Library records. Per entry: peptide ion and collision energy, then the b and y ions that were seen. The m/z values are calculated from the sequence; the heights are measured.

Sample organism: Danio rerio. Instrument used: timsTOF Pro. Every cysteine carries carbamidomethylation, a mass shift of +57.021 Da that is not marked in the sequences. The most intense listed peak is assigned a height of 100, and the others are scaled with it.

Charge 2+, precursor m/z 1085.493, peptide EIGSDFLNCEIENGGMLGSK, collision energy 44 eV
300.1554 11 = b(3)
387.1874 46 = b(4)
404.2504 49 = y(4)
502.2144 12 = b(5)
535.2908 11 = y(5)
592.3123 58 = y(6)
649.2828 100 = b(6)
649.3338 71 = y(7)
762.3668 35 = b(7)
763.3767 25 = y(8)
876.4098 11 = b(8)
892.4193 44 = y(9)
1005.5034 11 = y(10)
1036.4404 11 = b(9)
1134.5459 39 = y(11)
1294.5767 79 = y(12)
1408.6195 26 = y(13)
1521.6526 12 = b(13)
1521.7036 21 = y(14)
1668.7720 57 = y(15)

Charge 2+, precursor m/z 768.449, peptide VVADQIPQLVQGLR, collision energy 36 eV
270.1812 43 = b(3)
288.2030 12 = y(2)
345.2245 47 = y(3)
385.2082 43 = b(4)
473.2831 16 = y(4)
513.2667 72 = b(5)
572.3515 67 = y(5)
626.3508 100 = b(6)
685.4355 85 = y(6)
723.4036 22 = b(7)
813.4941 35 = y(7)
851.4622 53 = b(8)
910.5469 63 = y(8)
964.5462 29 = b(9)
1023.6309 50 = y(9)
1151.6896 22 = y(10)
1191.6732 28 = b(11)
1266.7164 26 = y(11)

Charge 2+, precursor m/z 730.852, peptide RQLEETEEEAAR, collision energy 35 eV
246.1561 40 = y(2)
285.1670 8 = b(2)
317.1932 36 = y(3)
398.2510 8 = b(3)
446.2358 100 = y(4)
527.2936 17 = b(4)
575.2784 18 = y(5)
656.3362 26 = b(5)
757.3839 28 = b(6)
886.4265 33 = b(7)
934.4113 14 = y(8)
1015.4691 12 = b(8)
1063.4539 34 = y(9)
1144.5117 14 = b(9)
1176.5378 29 = y(10)
1215.5488 19 = b(10)

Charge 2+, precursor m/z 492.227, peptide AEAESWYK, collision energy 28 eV
310.1761 21 = y(2)
496.2554 24 = y(3)
583.2875 12 = y(4)
674.2780 8 = b(6)
712.3301 10 = y(5)
783.3672 100 = y(6)
837.3414 18 = b(7)
912.4098 33 = y(7)

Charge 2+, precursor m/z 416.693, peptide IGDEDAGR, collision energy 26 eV
232.1404 99 = y(2)
286.1397 58 = b(3)
303.1775 73 = y(3)
418.2045 53 = y(4)
547.2471 33 = y(5)
662.2740 100 = y(6)
719.2955 32 = y(7)

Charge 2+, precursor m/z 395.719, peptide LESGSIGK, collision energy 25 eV
204.1343 22 = y(2)
243.1339 40 = b(2)
317.2183 38 = y(3)
387.1874 41 = b(4)
404.2504 30 = y(4)
461.2718 28 = y(5)
474.2195 20 = b(5)
548.3038 73 = y(6)
644.3250 14 = b(7)
677.3464 100 = y(7)

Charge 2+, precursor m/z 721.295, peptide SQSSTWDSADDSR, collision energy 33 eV
216.0979 62 = b(2)
262.1510 34 = y(2)
303.1299 28 = b(3)
377.1779 48 = y(3)
390.1619 59 = b(4)
491.2096 59 = b(5)
492.2049 12 = y(4)
563.2420 23 = y(5)
650.2740 100 = y(6)
677.2889 26 = b(6)
765.3010 57 = y(7)
792.3159 22 = b(7)
879.3479 27 = b(8)
951.3802 71 = y(8)
1052.4280 44 = y(9)
1139.4600 12 = y(10)
1226.4919 45 = y(11)

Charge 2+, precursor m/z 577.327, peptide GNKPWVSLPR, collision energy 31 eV
385.2558 84 = y(3)
397.2194 36 = b(4)
472.2878 29 = y(4)
571.3562 15 = y(5)
583.2987 12 = b(5)
682.3671 100 = b(6)
757.4355 80 = y(6)
854.4883 63 = y(7)
882.4832 77 = b(8)
979.5359 16 = b(9)
982.5833 41 = y(8)